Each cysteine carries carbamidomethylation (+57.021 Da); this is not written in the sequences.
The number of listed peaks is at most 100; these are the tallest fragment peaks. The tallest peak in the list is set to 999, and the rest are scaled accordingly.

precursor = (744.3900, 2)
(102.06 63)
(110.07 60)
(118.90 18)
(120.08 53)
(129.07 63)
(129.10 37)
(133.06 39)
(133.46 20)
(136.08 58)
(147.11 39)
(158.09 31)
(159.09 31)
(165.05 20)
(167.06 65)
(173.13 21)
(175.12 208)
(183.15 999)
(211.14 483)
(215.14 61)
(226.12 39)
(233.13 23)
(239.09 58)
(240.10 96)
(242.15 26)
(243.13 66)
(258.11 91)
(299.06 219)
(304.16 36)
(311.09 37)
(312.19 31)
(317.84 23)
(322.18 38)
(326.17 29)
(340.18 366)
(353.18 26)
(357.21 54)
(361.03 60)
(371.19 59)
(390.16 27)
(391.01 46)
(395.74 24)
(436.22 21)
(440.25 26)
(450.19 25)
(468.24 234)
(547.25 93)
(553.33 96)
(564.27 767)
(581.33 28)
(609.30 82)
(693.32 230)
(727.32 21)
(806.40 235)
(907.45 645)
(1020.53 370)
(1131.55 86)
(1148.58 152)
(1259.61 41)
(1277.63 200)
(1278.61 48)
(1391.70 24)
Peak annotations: y1 (175.12); y2 (304.16); y4 (564.27); y5 (693.32); y6 (806.40); y7 (907.45); y8 (1020.53); y9 (1148.58); y10 (1277.63); b2 (211.14); b3 (340.18); b4 (468.24); b5 (581.33); y1-17 (158.09); y3-17 (450.19); y4-17 (547.25); b3-18 (322.18); a2 (183.15); a3 (312.19); a4 (440.25); a5 (553.33); int LT (215.14); int EQ-18 (240.10); int QL (242.15); int LE (243.13); int EQ (258.11); int LEQ-18 (353.18); int LEQ (371.19); int EPY (390.16); imm E (102.06); imm Y (136.08)
Candidates, best first:
* PLEQLTLEPYER, probability 99%
Mods: none
Precursor mass error: -0.9 ppm
Bond coverage: 9 of 11
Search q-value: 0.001
From protein: rRNA 2'-O-methyltransferase fibrillarin (DASC09_015990, A0AAV5QIP0)
Position in protein: 297-308
Residues the ladder does not order: P1-L2, P9-Y10

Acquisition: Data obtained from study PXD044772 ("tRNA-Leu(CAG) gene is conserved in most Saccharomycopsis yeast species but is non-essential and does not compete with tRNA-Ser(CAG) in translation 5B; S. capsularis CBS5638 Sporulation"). The sample originates from Saccharomycopsis capsularis. Conditions of this sample: strain: CBS5638; material: cells; treatment: sporulation; time: 24 days; medium: YM agar. Proteolysis: trypsin. What were the spectra measured on? Q Exactive. Fragment m/z values are singly charged equivalents where a charge could be assigned, and as recorded otherwise.